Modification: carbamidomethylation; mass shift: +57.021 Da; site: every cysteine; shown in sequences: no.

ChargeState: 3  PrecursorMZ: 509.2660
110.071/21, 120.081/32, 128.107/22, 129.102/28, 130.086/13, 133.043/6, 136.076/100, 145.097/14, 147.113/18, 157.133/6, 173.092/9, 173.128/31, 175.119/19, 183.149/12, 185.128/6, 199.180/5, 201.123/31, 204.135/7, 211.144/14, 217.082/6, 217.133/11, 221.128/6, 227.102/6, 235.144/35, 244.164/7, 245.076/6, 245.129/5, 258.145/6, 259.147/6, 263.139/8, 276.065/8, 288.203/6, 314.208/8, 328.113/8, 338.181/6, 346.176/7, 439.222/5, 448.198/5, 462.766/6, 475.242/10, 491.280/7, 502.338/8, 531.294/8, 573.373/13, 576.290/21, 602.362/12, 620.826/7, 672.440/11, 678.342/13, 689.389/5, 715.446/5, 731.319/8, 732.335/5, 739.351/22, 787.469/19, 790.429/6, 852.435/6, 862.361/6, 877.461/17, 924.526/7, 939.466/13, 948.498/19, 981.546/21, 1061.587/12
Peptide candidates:
1. LPFTQSIYTHYR, confident, 99%
Modified residues: none
Formula: C72H104N18O19
Explained intensity: 34%
Cleavages seen: 8 of 11
Taxon: Mus musculus
Order not fixed by the main ion series: L1-P2, F3-Q5
Fragment annotation: y1+ 175.119, y2+ 338.181, y3+ 475.242, y4+ 576.290, y5+ 739.351, y6+ 852.435, y7+ 939.466, b2+ 211.144, a2+ 183.149, PFT internal 346.176, H immonium 110.071, F immonium 120.081, Y immonium 136.076

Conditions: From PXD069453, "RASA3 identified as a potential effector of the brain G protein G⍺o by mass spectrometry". Species of origin: Mus musculus. The proteins underwent trypsin digestion. Instrument and fragmentation method: Q Exactive Plus, HCD.